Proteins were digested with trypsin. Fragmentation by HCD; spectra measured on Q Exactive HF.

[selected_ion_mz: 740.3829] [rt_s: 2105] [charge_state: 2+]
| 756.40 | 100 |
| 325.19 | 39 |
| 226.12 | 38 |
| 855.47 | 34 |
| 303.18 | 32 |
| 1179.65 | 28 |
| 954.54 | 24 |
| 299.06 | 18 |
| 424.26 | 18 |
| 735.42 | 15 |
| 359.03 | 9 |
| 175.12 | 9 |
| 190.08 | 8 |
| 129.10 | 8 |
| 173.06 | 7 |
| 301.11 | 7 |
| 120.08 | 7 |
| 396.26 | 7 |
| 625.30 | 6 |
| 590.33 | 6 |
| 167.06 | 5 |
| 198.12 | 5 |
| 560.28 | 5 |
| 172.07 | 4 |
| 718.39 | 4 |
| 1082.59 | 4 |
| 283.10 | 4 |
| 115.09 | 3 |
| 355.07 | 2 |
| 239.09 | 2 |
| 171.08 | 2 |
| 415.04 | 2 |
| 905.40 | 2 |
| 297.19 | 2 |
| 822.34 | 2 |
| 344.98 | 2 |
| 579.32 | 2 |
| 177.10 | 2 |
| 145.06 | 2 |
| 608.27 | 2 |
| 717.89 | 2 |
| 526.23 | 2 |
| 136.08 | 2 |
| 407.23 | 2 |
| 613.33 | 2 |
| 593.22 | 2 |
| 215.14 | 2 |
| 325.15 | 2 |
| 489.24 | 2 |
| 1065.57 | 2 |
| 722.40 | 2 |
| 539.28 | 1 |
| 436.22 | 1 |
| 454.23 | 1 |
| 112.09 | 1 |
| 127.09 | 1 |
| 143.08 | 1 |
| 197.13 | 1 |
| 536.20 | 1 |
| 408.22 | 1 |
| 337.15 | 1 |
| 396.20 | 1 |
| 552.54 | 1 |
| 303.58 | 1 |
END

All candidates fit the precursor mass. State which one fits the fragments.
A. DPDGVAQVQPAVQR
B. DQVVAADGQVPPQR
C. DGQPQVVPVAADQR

C
Match counts for b and y ions: 2 for A, 2 for B and 14 for C.

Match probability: 99%
Assignments: 175.12 = y(1), 303.18 = y(2), 489.24 = y(4), 560.28 = y(5), 756.40 = y(7), 855.47 = y(8), 954.54 = y(9), 1082.59 = y(10), 1179.65 = y(11), 590.33 = y(11)^2, 173.06 = b(2), 301.11 = b(3), 526.23 = b(5), 625.30 = b(6), 1065.57 = y(10)-NH3, 283.10 = b(3)-H2O, 608.27 = b(6)-NH3, 145.06 = a(2), 115.09 = internal-AA-CO, 143.08 = internal-AA, 197.13 = internal-VP, 198.12 = internal-QP-CO, 226.12 = internal-QP, 325.19 = internal-PQV, 424.26 = internal-PQVV, 454.23 = internal-PVAAD, 112.09 = immonium R-NH3